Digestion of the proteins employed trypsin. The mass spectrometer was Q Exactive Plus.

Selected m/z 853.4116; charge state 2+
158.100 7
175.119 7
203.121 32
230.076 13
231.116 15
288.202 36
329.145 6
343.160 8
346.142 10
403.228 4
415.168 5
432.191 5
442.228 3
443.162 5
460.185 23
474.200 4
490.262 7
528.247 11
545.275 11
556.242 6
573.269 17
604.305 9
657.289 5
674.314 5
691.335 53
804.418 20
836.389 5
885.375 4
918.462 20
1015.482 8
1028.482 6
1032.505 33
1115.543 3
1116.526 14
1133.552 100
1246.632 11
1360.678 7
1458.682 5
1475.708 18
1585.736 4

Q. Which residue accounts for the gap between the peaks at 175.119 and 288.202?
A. Peak-to-peak difference 113.083; matches leucine or isoleucine (L/I), residue mass 113.084.

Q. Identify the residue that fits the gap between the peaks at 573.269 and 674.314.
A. The difference is 101.045, which corresponds to threonine (T), residue mass 101.048.

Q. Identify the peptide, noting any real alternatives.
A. MVDNITNNISNSDLR
Confidence: high, 99%

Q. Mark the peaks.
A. y1+ 175.119 | y2+ 288.202 | y3+ 403.228 | y4+ 490.262 | y5+ 604.305 | y6+ 691.335 | y7+ 804.418 | y8+ 918.462 | y9+ 1032.505 | y10+ 1133.552 | y11+ 1246.632 | y12+ 1360.678 | y13+ 1475.708 | b2+ 231.116 | b3+ 346.142 | b4+ 460.185 | b5+ 573.269 | b6+ 674.314 | b9+ 1015.482 | y10-H2O+ 1115.543 | y10-NH3+ 1116.526 | y13-NH3+ 1458.682 | b4-NH3+ 443.162 | b5-NH3+ 556.242 | b6-NH3+ 657.289 | b8-NH3+ 885.375 | a2+ 203.121 | a4+ 432.191 | a5+ 545.275 | int(DN) 230.076 | int(VDN) 329.145 | int(DNI) 343.160 | int(VDNI) 442.228

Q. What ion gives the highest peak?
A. The ion observed at m/z 1133.552 is y10+. It represents the last 10 residues (TNNISNSDLR), charge 1+.

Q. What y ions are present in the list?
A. y1, y2, y3, y4, y5, y6, y7, y8, y9, y10, y11, y12 and y13.